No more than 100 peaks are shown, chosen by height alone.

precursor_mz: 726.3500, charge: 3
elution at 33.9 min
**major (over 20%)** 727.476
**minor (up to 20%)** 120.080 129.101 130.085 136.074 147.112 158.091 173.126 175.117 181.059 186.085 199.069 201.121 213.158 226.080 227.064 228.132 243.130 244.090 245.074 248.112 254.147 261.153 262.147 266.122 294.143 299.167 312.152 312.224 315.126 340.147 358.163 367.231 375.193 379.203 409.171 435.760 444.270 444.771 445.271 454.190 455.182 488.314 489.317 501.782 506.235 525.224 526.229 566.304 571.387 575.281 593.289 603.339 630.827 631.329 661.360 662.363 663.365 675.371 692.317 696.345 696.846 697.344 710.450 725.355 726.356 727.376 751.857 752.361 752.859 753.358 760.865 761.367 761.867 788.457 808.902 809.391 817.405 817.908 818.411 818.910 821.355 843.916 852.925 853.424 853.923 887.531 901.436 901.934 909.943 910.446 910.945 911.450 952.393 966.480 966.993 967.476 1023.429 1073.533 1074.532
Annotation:
175.12,y1
262.15,y2
488.31,y4
603.34,y5
887.53,y7
444.27,y7^2+
501.78,y8^2+
566.30,y9^2+
630.83,y10^2+
696.35,y11^2+
760.87,y12^2+
817.41,y13^2+
852.93,y14^2+
909.94,y15^2+
966.48,y16^2+
245.07,b2
158.09,y1-NH3
435.76,y7-NH3^2+
751.86,y12-H2O^2+
843.92,y14-H2O^2+
901.44,y15-NH3^2+
227.06,b2-H2O
340.15,b3-H2O
454.19,b4-H2O
525.22,b5-H2O
173.13,internal IS-CO
186.09,internal NA
201.12,internal IS
228.13,internal IN
243.13,internal IE
299.17,internal INA
444.77,y7^2+ 13C
445.27,y7^2+ 13C2
489.32,y4 13C
526.23,b5-H2O 13C
631.33,y10^2+ 13C
696.85,y11^2+ 13C
697.34,y11^2+ 13C2
752.36,y12-H2O^2+ 13C
752.86,y12-H2O^2+ 13C2
753.36,y12-H2O^2+ 13C3
761.37,y12^2+ 13C
761.87,y12^2+ 13C2
817.91,y13^2+ 13C
818.41,y13^2+ 13C2
818.91,y13^2+ 13C3
853.42,y14^2+ 13C
853.92,y14^2+ 13C2
901.93,y15-NH3^2+ 13C
910.45,y15^2+ 13C
910.95,y15^2+ 13C2
911.45,y15^2+ 13C3
Proposed sequence: EDINAIEMEEDKRDLISR as its M+1 isotope, 90%
Modified residues: none
Theoretical neutral mass: 2175.0478 Da
Explained intensity: 47%
Bonds covered: 14 of 17
From protein: RNA-binding protein 25 (RBM25, P49756)
Organism: Homo sapiens
Observed mass: 2176.028 Da (M+1 peak)

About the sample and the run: Source organism: Homo sapiens. The enzyme used for digestion was trypsin. The fragmentation method was HCD.